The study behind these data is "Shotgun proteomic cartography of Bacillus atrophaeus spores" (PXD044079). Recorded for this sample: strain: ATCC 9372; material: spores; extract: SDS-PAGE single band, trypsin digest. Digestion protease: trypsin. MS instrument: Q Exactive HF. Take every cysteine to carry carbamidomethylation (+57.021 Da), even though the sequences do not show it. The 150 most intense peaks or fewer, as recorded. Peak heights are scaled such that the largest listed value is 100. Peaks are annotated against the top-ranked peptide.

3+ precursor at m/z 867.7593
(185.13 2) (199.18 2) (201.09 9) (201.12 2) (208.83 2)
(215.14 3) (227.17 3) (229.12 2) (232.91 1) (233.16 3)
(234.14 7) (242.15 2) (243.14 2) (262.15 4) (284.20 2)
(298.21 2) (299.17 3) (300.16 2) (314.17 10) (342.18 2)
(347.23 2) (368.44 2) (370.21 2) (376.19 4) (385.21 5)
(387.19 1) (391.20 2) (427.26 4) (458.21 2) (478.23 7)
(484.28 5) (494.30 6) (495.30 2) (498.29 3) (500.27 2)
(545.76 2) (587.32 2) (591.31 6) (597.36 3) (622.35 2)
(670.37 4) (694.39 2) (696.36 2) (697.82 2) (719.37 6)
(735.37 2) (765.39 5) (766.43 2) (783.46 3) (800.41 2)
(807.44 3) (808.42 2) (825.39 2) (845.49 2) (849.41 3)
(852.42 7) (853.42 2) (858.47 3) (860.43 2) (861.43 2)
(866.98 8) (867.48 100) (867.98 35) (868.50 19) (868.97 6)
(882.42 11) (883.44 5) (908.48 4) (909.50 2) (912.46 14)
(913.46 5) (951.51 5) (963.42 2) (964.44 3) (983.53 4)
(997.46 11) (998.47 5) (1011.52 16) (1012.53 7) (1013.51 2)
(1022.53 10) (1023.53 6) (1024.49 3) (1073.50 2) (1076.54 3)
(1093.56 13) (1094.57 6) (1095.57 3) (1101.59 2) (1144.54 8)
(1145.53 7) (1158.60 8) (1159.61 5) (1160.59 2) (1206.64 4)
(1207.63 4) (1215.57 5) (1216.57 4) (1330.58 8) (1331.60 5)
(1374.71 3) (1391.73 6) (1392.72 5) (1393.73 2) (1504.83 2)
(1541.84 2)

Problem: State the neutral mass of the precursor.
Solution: Multiplying (m/z − 1.00728) by 3 gives a neutral mass of 2600.256 Da.

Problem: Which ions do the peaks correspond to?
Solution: 1011.52 is b9+, 912.46 is b8+, 882.42 is y7+, 997.46 is y8+, 1144.54 is y9+, 1330.58 is y11+, 1158.60 is b10+, 478.23 is y4+, 1012.53 is b9+ 13C, 1145.53 is y9+ 13C, 719.37 is y6+, 591.31 is y5+, 1215.57 is y10+, 913.46 is b8+ 13C, 998.47 is y8+ 13C, 765.39 is b7+, 1159.61 is b10+ 13C, 376.19 is int FID, 1216.57 is y10+ 13C, 262.15 is y2+, 983.53 is a9+, 860.43 is b15++, 300.16 is int IDA, 391.20 is y3+

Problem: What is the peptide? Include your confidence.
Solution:
1. VSHLNDVFVFIDAFDYQLSESR, very strong, 99%

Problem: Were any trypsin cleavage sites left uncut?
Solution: Zero missed sites.

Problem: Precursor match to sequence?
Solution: Computed m/z 867.7588, giving +0.5 ppm error.